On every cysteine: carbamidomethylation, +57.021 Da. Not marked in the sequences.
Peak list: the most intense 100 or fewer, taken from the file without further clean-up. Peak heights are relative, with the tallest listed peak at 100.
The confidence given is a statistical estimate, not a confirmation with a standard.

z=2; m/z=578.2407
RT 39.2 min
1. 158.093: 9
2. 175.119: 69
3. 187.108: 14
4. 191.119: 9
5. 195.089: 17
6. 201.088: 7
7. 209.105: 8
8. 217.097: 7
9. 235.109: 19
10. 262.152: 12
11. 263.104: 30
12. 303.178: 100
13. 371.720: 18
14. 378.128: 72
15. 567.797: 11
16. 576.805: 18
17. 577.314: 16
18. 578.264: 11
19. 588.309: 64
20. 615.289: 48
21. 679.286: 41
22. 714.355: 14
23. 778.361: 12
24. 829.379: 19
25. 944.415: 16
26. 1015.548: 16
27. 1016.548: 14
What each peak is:
- 175.119: y1 +R
- 303.178: y2 +Q
- 679.286: y5 +M[Oxidation]ND
- 778.361: y6 +V
- 263.104: b2 +FD
- 378.128: b3 +D
- 158.093: y1-NH3
- 615.289: y5-CH4SO
- 714.355: y6-CH4SO
- 829.379: y7-CH4SO
- 944.415: y8-CH4SO
- 235.109: a2
Best candidate: FDDVM[Oxidation]NDQR
Chance of being right: 0.99
Runners-up: none found
Molecular formula: C46H70N14O19S
Calculated mass: 1154.4662 Da
Intensity explained: 65%
Organism: Ruegeria pomeroyi
Neutral mass: 1154.467 Da
Order not shown by the fragments: F1-D2, M5-D7

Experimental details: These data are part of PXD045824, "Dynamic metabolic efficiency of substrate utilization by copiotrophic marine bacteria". Species in the dataset: Alteromonas macleodii and Ruegeria pomeroyi DSS-3. The sample: strain: DSS-3; material: cells; medium: acetate. The proteins were cleaved with trypsin. Instrument: Orbitrap Fusion.